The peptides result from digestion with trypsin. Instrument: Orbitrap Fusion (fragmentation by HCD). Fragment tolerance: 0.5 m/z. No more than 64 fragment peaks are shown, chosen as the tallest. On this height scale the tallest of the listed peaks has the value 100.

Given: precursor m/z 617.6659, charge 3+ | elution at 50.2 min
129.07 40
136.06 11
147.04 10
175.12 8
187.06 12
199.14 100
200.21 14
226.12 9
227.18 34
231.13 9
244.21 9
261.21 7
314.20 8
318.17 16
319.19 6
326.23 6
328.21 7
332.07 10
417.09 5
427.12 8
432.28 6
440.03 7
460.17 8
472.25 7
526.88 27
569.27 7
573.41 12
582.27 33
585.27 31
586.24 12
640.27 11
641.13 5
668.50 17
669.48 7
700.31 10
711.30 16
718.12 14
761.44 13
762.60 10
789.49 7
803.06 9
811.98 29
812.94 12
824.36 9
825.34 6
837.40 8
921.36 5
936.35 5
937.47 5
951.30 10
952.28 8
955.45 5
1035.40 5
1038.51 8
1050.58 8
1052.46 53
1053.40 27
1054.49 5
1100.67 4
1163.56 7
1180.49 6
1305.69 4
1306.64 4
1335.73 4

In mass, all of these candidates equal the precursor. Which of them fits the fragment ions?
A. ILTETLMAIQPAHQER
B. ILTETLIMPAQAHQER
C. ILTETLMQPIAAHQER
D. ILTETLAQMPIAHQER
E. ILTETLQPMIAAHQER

Best fit: E
Match counts for b and y ions: 9 for A, 10 for B, 12 for C, 9 for D and 14 for E.

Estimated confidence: near certain
Fragment annotation: 175.12 y1, 199.14 a2, 227.18 b2, 328.21 b3, 432.28 y3, 526.88 y9^2, 569.27 y4, 582.27 y10-17^2 or y10-18^2, 640.27 y5, 641.13 y5 13C, 711.30 y6, 824.36 y7, 825.34 y7 13C, 937.47 y8-18, 955.45 y8, 1052.46 y9, 1053.40 y9 13C, 1163.56 y10-17, 1180.49 y10